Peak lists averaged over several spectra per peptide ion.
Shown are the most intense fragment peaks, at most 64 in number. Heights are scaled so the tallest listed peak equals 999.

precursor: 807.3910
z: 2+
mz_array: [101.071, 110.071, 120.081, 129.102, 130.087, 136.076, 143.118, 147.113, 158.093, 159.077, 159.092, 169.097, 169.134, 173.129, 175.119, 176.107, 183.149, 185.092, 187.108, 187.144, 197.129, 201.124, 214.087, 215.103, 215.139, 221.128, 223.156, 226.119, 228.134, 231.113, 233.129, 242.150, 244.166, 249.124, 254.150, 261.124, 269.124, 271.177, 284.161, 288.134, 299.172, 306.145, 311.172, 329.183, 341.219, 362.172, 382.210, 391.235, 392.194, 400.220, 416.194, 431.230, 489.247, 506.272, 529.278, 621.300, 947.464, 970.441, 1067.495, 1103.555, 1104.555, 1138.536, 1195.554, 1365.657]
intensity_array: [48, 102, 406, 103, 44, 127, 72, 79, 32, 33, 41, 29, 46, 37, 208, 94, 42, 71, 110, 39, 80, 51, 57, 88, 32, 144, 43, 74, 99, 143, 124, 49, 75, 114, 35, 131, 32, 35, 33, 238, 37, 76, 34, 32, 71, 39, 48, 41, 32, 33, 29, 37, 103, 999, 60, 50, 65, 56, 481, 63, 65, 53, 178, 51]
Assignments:
506.272,y4
1067.495,y8
120.081,immonium F
288.134,b3-H2O
175.119,y1
1195.554,y10
221.128,a2
231.113,b2-H2O
261.124,internal-PY
136.076,immonium Y
233.129,internal-PY-CO
249.124,b2
489.247,y4-NH3
228.134,internal-GLG
306.145,b3
226.119,internal-GAP
529.278,b6-H2O
970.441,y7
1138.536,y9
1365.657,y12
621.300,y5
242.150,internal-LGA
159.092,immonium W
299.172,internal-GLGA
159.077,internal-TG
158.093,y1-NH3
329.183,internal-TGLG
392.194,y3-NH3
169.097,internal-AP
Best match: FTGLGAPYWDPYAR - very strong
Mods: none | Formula: C78H104N18O20 | Explained intensity: 68% | Backbone bonds with an ion: 9 of 13 | Source protein: Glycerol kinase (glpK, P0A6F3) | Position in protein: 349-362

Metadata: The specimen is from Escherichia coli. The peptide ions were fragmented by HCD.